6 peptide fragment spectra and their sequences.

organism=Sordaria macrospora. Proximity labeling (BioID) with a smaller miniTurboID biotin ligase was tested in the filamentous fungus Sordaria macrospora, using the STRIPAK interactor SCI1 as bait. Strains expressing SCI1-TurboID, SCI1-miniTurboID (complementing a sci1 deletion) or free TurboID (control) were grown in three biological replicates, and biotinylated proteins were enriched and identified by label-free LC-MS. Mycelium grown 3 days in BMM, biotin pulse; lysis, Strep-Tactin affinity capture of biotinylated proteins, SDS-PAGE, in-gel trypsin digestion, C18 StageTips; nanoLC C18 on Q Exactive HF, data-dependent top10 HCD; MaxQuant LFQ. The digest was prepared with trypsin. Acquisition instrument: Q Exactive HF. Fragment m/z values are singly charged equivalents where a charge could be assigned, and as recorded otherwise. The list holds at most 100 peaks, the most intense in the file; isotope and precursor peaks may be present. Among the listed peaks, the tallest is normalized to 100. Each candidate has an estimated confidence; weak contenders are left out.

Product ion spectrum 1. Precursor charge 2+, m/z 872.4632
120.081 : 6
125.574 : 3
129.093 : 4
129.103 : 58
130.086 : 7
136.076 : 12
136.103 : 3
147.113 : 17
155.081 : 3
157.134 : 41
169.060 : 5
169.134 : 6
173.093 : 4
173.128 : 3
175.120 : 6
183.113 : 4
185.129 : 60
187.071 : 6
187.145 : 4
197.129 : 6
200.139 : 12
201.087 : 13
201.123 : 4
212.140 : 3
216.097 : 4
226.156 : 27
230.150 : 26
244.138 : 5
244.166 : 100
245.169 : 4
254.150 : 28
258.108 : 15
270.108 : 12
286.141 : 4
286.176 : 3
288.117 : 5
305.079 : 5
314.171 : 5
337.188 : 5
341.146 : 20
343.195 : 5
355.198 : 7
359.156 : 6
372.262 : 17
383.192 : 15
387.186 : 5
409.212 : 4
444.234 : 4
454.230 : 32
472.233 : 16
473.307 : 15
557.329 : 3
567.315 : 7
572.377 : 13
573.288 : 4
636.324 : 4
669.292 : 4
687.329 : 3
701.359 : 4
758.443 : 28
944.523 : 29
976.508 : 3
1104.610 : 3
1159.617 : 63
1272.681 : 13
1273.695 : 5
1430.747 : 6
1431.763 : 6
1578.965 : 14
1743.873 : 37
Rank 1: IAEGTISQWGEVTKPK
Conf.: 0.99
Alternatives: none
Bond coverage: 10 of 15
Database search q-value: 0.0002
Assignments: y1-H2O (129.103) | y1-NH3 (130.086) | y1 (147.113) | a2 (157.134) | int. EG-H2O (169.060) | int. AE-CO (173.093) | int. IS-CO (173.128) | int. IS-H2O (183.113) | b2 (185.129) | int. EG (187.071) | int. AE (201.087) | int. IS (201.123) | int. TK-H2O (212.140) | int. SQ (216.097) | y2-H2O (226.156) | int. TK (230.150) | y2 (244.166) | y2 isotope (245.169) | int. AEG (258.108) | int. EGT-H2O (270.108) | int. GEV (286.141) | a3 (286.176) | int. EGT (288.117) | b3 (314.171) | int. AEGT (359.156) | y3 (372.262) | int. GEVT (387.186) | b5-H2O (454.230) | y4 (473.307) | b6-H2O (567.315) | y5 (572.377) | y7 (758.443) | y8 (944.523) | y10 (1159.617)

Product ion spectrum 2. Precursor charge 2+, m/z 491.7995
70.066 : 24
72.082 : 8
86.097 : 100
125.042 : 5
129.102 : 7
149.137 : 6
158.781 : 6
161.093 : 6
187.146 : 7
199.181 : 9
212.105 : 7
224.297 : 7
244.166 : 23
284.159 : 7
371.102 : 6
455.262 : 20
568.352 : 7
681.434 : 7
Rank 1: TSLLIPNPK
Conf.: 0.99
Alternatives: none
Bond coverage: 4 of 8
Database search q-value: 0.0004
Assignments: imm(P) (70.066) | imm(L/I) (86.097) | y1-H2O (129.102) | a2 (161.093) | int. PN (212.105) | y2 (244.166) | b3-H2O (284.159) | y4 (455.262) | y5 (568.352) | y6 (681.434)

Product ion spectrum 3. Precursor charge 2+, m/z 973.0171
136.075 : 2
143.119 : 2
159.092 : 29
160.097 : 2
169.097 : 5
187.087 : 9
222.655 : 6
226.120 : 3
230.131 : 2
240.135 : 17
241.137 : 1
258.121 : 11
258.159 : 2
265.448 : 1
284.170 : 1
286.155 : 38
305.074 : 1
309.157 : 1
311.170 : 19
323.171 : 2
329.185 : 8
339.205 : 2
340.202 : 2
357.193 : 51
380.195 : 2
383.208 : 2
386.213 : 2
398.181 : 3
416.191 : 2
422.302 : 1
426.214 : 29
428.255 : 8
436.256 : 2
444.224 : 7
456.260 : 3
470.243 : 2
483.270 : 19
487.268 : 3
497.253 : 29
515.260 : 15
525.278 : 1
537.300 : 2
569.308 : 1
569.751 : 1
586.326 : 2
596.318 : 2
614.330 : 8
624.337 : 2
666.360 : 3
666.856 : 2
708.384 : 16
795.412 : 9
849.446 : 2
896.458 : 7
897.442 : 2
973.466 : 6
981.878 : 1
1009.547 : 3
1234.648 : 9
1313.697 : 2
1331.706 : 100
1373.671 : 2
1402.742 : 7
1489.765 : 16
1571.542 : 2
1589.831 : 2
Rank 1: VWAVSAPPQLTSPQPGPGR
Conf.: 0.99
Alternatives: none
Bond coverage: 13 of 18
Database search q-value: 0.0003
Assignments: imm(W) (159.092) | imm(W) isotope (160.097) | int. AP (169.097) | int. PQ (226.120) | a2 (258.159) | b2 (286.155) | int. PGPG (309.157) | int. PPQ (323.171) | int. PQL (339.205) | b3 (357.193) | int. PQPG (380.195) | y4 (386.213) | int. PPQL (436.256) | int. WAVS (444.224) | b4 (456.260) | y5 (483.270) | b5-H2O (525.278) | int. PPQLT (537.300) | y11 2+ (569.308) | b6-H2O (596.318) | b6 (614.330) | int. PPQLTS (624.337) | y13 2+ (666.360) | y13 2+ isotope (666.856) | y7 (708.384) | y8 (795.412) | y9 (896.458) | y10 (1009.547) | y12 (1234.648) | y13-H2O (1313.697) | y13 (1331.706) | y14 (1402.742) | y15 (1489.765)

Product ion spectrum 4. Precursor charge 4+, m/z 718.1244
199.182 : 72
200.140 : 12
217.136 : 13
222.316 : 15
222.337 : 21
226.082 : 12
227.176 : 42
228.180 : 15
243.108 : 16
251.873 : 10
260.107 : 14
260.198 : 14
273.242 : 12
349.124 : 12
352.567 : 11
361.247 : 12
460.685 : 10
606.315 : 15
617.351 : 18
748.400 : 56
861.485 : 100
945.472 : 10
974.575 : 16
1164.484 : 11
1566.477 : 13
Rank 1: LLYDTLQNILMGYDNQIIMQQTLK
Conf.: 0.90
Alternatives: none
Bond coverage: 8 of 23
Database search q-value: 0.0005
Assignments: a2 (199.182) | b2 (227.176) | b2 isotope (228.180) | int. QN (243.108) | int. MQ (260.107) | y2 (260.198) | y3 (361.247) | b5 (606.315) | y5 (617.351) | y6 (748.400) | y7 (861.485) | y8 (974.575)

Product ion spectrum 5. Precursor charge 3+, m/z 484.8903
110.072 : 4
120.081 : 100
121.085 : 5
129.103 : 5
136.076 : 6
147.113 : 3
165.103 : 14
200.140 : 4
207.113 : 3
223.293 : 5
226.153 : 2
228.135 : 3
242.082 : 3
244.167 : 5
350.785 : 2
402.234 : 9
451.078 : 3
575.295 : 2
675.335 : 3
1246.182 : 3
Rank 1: FQAM[Oxidation]FHTGDTGPK
Conf.: 0.90
Alternatives: none
Bond coverage: 4 of 12
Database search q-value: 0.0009
Assignments: imm(H) (110.072) | imm(F) (120.081) | imm(F) isotope (121.085) | y1-H2O (129.103) | y1 (147.113) | y2-H2O (226.153) | y2 (244.167) | y4 (402.234) | y7 (675.335)

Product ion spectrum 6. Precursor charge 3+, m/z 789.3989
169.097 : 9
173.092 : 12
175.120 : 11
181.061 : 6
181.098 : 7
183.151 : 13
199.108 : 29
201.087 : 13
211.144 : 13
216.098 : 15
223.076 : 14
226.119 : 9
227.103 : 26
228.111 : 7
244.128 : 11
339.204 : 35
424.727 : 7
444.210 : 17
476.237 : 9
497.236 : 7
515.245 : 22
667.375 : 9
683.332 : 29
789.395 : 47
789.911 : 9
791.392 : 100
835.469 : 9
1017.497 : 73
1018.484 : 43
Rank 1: AEDKAPAPLQTNLPEPAFEAEK
Conf.: 0.90
Alternatives: none
Bond coverage: 7 of 21
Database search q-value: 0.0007
Assignments: int. AP (169.097) | a2 (173.092) | int. PL-CO (183.151) | int. PE-CO (199.108) | b2 (201.087) | int. PL (211.144) | int. TN (216.098) | int. PE (227.103) | int. DK (244.128) | int. PLQ (339.204) | b4 (444.210) | y4 (476.237) | b5-H2O (497.236) | b5 (515.245) | int. PLQTNL (667.375) | b7 (683.332) | y7 (791.392) | y9 (1017.497)